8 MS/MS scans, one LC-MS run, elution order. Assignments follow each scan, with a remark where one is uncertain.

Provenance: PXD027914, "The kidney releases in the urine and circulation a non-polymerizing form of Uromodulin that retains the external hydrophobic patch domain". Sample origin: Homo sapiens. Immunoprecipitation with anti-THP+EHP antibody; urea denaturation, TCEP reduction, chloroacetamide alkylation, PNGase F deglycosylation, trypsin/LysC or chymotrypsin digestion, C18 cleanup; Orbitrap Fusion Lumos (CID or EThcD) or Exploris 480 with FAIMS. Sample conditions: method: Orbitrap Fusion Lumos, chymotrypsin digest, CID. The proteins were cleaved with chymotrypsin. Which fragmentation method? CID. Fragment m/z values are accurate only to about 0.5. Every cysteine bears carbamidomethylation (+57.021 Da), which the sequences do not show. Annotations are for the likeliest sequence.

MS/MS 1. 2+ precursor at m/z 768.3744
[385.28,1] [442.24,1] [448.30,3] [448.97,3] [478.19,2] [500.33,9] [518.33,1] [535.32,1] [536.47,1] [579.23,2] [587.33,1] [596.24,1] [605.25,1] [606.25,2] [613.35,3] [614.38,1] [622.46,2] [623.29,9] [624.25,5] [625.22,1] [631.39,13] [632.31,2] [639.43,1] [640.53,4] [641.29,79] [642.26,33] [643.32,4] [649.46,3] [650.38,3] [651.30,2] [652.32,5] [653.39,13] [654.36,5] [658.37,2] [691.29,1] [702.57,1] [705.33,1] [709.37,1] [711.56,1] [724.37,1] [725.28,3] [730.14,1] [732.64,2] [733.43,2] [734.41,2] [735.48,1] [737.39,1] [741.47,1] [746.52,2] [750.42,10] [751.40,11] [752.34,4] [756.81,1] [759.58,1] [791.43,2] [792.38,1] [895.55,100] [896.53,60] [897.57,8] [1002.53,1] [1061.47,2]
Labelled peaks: none
Possible sequences: no confident match
Measured neutral mass: 1534.734 Da

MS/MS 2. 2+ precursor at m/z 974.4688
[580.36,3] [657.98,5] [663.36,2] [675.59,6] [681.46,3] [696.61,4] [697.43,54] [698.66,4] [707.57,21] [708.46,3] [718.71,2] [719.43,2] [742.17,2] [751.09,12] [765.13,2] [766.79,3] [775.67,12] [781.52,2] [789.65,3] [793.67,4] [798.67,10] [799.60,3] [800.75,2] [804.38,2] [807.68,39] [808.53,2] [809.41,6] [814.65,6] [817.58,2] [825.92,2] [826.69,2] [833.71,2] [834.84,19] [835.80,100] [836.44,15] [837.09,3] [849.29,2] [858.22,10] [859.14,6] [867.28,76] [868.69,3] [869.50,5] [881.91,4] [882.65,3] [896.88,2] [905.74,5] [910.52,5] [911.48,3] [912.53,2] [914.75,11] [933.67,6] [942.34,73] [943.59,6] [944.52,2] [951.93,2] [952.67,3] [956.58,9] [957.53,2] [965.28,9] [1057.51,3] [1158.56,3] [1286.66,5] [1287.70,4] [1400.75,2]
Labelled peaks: none
Possible sequences: no confident match
Measured neutral mass: 1946.923 Da

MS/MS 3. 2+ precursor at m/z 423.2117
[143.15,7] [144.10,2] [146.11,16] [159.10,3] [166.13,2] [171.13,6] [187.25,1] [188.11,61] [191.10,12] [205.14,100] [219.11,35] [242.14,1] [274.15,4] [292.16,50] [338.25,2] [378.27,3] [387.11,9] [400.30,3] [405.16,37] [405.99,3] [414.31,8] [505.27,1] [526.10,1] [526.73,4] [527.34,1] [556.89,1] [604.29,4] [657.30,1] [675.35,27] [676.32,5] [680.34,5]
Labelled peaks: {"y(1)": 166.13, "y(5)": 604.29, "y(6)": 675.35, "y(6)^2+": 338.25, "b(2)": 171.13, "b(3)": 242.14, "b(7)": 680.34, "y(6)-18": 657.30, "a(2)": 143.15, "parent-18^2+": 414.31, "y(6) isotope": 676.32}
Possible sequences:
1. GIAVHDSF (fairly high, 90%)
Mods: none | Mass error: +1.1 ppm | Matched intensity: 17% | Bonds covered: 3 of 7 | Organism: Homo sapiens | Measured neutral mass: 844.409 Da

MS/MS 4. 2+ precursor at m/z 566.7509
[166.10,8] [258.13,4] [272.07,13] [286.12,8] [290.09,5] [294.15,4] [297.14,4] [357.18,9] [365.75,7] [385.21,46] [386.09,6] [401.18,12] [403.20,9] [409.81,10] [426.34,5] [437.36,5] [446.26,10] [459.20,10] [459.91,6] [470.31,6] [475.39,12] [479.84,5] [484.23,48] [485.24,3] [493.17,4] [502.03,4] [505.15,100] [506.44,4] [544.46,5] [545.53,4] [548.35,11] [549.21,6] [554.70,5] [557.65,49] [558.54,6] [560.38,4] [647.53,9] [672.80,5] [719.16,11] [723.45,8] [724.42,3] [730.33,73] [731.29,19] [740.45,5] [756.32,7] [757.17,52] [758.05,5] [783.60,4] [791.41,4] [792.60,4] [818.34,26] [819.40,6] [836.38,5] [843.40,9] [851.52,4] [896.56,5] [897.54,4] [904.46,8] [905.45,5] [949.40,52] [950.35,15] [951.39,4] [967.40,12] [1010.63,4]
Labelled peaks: {"y(1)": 166.10, "y(2)": 297.14, "y(4)": 505.15, "y(6)": 730.33, "y(6)^2+": 365.75, "y(7)": 843.40, "b(2)": 290.09, "b(3)": 403.20, "b(7)": 836.38, "b(8)": 967.40, "b(8)^2+": 484.23, "b(2)-18": 272.07, "b(3)-18": 385.21, "b(7)-18": 818.34, "b(8)-18": 949.40, "parent-18^2+": 557.65, "y(6) isotope": 731.29}
Possible sequences:
1. ECLPQHAMF (fairly high, 95%)
Mods: only the fixed ones | Mass error: +2.7 ppm | Matched intensity: 59% | Bonds covered: 5 of 8 | Organism: Homo sapiens | Measured neutral mass: 1131.487 Da

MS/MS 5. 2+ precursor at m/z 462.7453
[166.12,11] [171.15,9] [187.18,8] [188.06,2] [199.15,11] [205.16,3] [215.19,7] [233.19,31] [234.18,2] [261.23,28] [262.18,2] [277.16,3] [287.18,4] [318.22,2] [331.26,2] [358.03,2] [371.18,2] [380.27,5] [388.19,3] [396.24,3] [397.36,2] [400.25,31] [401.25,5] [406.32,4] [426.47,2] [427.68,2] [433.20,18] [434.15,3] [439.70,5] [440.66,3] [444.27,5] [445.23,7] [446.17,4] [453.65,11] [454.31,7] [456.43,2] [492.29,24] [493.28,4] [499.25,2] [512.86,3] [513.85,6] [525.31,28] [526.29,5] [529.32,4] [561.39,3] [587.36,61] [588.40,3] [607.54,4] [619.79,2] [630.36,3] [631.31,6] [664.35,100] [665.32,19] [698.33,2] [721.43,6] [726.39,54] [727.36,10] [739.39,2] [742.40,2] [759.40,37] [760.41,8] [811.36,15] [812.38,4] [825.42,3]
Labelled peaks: {"y(1)": 166.12, "y(4)": 492.29, "y(6)": 664.35, "y(7)": 811.36, "b(2)": 261.23, "b(3)": 318.22, "b(4)": 433.20, "b(6)": 631.31, "b(7)": 759.40, "y(2)-17": 277.16, "b(7)-17": 742.40, "a(2)": 233.19, "parent-18^2+": 453.65, "b(4) isotope": 434.15, "y(4) isotope": 493.28, "y(6) isotope": 665.32, "b(7) isotope": 760.41, "y(7) isotope": 812.38}
Possible sequences:
1. IFGDPTKF (fairly high, 95%)
Mods: none | Mass error: +0.8 ppm | Matched intensity: 49% | Bonds covered: 6 of 7 | Organism: Homo sapiens | Measured neutral mass: 923.476 Da

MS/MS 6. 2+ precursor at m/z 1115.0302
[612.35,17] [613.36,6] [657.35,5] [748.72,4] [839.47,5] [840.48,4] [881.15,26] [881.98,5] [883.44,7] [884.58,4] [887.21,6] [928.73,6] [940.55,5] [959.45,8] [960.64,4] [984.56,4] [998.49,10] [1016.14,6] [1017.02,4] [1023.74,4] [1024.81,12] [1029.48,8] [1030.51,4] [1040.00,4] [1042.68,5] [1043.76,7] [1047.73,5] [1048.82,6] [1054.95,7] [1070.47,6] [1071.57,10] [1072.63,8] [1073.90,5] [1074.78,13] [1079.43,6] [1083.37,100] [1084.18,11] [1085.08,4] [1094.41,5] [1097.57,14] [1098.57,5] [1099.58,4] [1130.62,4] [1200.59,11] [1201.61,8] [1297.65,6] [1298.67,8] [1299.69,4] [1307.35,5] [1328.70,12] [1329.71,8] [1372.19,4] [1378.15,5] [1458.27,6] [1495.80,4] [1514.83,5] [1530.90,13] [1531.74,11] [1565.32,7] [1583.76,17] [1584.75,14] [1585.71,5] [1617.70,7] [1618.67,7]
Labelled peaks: {"y(8)": 1029.48, "y(13)": 1617.70, "b(5)": 612.35, "b(7)": 839.47, "b(8)": 940.55, "b(9)": 1071.57, "b(10)": 1200.59, "b(11)": 1328.70, "b(13)": 1530.90, "b(17)^2+": 1024.81, "y(7)-18": 883.44, "b(5) isotope": 613.36, "y(7)-18 isotope": 884.58, "y(8) isotope": 1030.51, "b(9) isotope": 1072.63, "b(10) isotope": 1201.61, "b(11) isotope": 1329.71, "b(13) isotope": 1531.74, "y(13) isotope": 1618.67}
Possible sequences:
1. RQVLDNLTMEKSDLEM[+15.9949]QY (high, 99%)
Mods: oxidation on M16 | Mass error: +0.2 ppm | Matched intensity: 29% | Bonds covered: 8 of 17 | Organism: Homo sapiens | Measured neutral mass: 2228.046 Da

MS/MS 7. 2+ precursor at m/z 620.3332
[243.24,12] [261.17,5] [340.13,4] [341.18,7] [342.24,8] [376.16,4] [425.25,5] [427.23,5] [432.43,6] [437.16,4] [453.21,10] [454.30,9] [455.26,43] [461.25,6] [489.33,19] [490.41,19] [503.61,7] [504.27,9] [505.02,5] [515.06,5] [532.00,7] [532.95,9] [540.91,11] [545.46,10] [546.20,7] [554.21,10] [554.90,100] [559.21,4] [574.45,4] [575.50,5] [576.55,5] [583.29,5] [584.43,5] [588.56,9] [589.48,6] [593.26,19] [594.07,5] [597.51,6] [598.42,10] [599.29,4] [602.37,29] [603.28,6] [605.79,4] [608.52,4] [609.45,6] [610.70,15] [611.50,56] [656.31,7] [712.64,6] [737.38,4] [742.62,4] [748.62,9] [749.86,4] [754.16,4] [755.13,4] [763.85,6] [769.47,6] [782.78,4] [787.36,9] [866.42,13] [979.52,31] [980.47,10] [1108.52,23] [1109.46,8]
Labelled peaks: {"y(2)": 261.17, "y(6)": 787.36, "b(3)": 340.13, "b(4)": 453.21, "b(5)": 609.45, "b(6)": 737.38, "b(7)": 866.42, "b(8)": 979.52, "b(8)^2+": 490.41, "b(9)": 1108.52, "b(9)^2+": 554.90, "y(6)-18": 769.47, "a(4)": 425.25, "parent-18^2+": 611.50, "b(8) isotope": 980.47, "b(9) isotope": 1109.46}
Possible sequences:
1. [-17.0265]-QEVIRQELEL (fairly high, 95%)
Mods: cyclisation to pyroglutamate on the N-terminus | Mass error: +1.0 ppm | Matched intensity: 44% | Bonds covered: 7 of 9 | Organism: Homo sapiens | Measured neutral mass: 1238.652 Da

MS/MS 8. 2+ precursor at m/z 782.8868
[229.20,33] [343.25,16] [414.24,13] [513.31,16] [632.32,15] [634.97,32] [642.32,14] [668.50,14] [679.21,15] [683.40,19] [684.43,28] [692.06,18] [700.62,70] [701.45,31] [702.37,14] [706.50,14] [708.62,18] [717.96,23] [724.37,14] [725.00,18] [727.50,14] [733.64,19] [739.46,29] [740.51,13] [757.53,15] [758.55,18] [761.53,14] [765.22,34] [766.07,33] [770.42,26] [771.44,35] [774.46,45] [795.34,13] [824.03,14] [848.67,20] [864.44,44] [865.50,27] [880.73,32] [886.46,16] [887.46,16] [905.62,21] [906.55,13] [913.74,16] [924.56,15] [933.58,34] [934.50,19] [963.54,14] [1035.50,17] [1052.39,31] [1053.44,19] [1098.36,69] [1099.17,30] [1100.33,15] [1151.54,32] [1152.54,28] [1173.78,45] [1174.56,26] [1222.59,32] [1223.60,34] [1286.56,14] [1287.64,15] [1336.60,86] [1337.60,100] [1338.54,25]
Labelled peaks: {"y(2)": 229.20, "y(3)": 343.25, "y(4)": 414.24, "y(5)": 513.31, "y(6)": 642.32, "y(7)": 770.42, "y(8)": 933.58, "b(5)": 632.32, "b(6)": 795.34, "b(8)": 1052.39, "b(9)": 1151.54, "b(10)": 1222.59, "b(11)": 1336.60, "b(8)-17": 1035.50, "y(8) isotope": 934.50, "b(8) isotope": 1053.44, "b(9) isotope": 1152.54}
Possible sequences:
1. QLQDFYQEVANPL (high, 99%)
Mods: none | Mass error: +1.4 ppm | Matched intensity: 27% | Bonds covered: 7 of 12 | Measured neutral mass: 1563.759 Da